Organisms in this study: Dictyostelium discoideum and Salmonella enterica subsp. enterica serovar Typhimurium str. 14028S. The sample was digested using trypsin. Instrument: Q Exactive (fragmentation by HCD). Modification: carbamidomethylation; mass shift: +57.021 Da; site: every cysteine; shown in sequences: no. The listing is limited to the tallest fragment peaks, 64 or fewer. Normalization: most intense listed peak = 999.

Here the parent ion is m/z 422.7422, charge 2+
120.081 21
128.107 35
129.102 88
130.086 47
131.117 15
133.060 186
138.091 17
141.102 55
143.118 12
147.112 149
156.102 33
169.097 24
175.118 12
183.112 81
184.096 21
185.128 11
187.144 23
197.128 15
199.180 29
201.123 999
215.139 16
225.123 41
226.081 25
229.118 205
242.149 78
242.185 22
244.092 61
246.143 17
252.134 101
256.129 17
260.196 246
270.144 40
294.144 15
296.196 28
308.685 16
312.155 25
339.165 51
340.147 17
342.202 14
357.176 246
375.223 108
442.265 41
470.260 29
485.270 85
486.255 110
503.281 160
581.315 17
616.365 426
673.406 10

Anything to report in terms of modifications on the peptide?
Nope.

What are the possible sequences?
DLIQDIK
Match confidence: 95%
Alternative assignments: n/a

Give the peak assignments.
ion	m/z
y1-H2O	129.10
y1-NH3	130.09
y1	147.11
a2	201.12
b2	229.12
int(IQ)	242.15
y2-H2O	242.19
int(QD)	244.09
y2	260.20
y5 2+	308.69
b3	342.20
int(IQD)	357.18
y3	375.22
a4	442.27
b4	470.26
y4-H2O	485.27
y4-NH3	486.26
y4	503.28
y5	616.37